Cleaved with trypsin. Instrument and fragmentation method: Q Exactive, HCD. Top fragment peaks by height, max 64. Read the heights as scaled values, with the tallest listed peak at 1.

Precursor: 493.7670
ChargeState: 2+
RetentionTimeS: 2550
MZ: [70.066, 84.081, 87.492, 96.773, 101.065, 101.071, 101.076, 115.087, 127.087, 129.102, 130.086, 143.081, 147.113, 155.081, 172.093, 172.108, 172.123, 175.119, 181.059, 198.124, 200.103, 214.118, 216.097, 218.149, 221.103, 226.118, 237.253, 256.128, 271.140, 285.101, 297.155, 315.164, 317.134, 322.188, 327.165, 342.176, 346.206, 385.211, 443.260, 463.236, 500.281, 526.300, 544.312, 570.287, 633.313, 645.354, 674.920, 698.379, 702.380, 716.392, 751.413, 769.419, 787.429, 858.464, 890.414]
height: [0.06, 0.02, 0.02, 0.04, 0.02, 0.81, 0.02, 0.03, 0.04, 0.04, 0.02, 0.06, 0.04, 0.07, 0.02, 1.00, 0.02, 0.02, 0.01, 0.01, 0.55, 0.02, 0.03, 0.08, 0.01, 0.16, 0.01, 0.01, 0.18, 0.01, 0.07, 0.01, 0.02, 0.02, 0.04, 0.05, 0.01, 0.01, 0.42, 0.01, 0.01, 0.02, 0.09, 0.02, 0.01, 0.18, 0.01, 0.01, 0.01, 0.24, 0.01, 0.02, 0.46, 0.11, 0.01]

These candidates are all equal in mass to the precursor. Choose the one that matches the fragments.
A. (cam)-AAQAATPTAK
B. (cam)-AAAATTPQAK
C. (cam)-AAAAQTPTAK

Answer: B, (cam)-AAAATTPQAK. Count of matched b and y ions: 5 for A, 12 for B and 9 for C.

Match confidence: 0.85
Labelled peaks: 147.113 [y1], 218.149 [y2], 346.206 [y3], 443.260 [y4], 544.312 [y5], 645.354 [y6], 716.392 [y7], 787.429 [y8], 858.464 [y9], 200.103 [b2], 271.140 [b3], 342.176 [b4], 129.102 [y1-H2O], 130.086 [y1-NH3], 526.300 [y5-H2O], 698.379 [y7-H2O], 769.419 [y8-H2O], 385.211 [y8-H2O^2+], 101.071 [a1], 172.108 [a2], 115.087 [int AA-CO], 143.081 [int AA], 198.124 [int PQ-CO], 214.118 [int AAA], 226.118 [int PQ], 297.155 [int PQA], 315.164 [int AAAT], 327.165 [int TPQ], 70.066 [Imm-P], 84.081 [Imm-K-NH3]